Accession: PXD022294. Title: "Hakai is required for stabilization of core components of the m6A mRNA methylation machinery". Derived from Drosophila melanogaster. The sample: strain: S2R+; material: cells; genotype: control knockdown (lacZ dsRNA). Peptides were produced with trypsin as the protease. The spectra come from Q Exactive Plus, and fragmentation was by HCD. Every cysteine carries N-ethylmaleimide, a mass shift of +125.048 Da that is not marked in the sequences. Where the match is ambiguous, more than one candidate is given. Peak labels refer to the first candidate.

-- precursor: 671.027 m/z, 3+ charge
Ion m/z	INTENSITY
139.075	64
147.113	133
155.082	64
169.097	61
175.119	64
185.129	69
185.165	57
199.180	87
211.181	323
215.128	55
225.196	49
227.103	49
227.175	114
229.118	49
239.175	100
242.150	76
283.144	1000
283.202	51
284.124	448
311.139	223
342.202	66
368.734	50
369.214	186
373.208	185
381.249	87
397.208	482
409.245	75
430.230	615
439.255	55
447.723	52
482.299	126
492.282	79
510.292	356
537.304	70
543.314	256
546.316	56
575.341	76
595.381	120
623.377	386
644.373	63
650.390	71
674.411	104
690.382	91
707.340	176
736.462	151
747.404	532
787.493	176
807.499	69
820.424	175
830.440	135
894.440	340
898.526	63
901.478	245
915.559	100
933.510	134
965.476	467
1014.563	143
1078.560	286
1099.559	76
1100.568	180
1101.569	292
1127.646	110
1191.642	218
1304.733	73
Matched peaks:
147.113,y1 +K
373.208,y3 +PE
430.230,y4 +G
543.314,y5 +L
690.382,y6 +F
747.404,y7 +G
894.440,y8 +M[Oxidation]
447.723,y8++
965.476,y9 +A
1078.560,y10 +L
1191.642,y11 +L
1304.733,y12 +I
311.139,b2 +YF
707.340,b6
820.424,b7 +I
933.510,b8 +L
830.440,y8-CH4SO
901.478,y9-CH4SO
1014.563,y10-CH4SO
1127.646,y11-CH4SO
283.144,a2
155.082,internal-GP
169.097,internal-PA
185.129,internal-LA
199.180,internal-LI-CO
227.103,internal-PE
227.175,internal-LI
229.118,internal-DL
284.124,internal-PAD
342.202,internal-DLI
397.208,internal-PADL
510.292,internal-PADLI
623.377,internal-PADLIL
Likeliest peptide: YFPADLILLAM[Oxidation]GFLGPEK, 99%
Modifications: oxidation on M11 | Formula: C97H147N19O25S | Calculated mass: 2010.0536 Da | Bond coverage: 12 of 17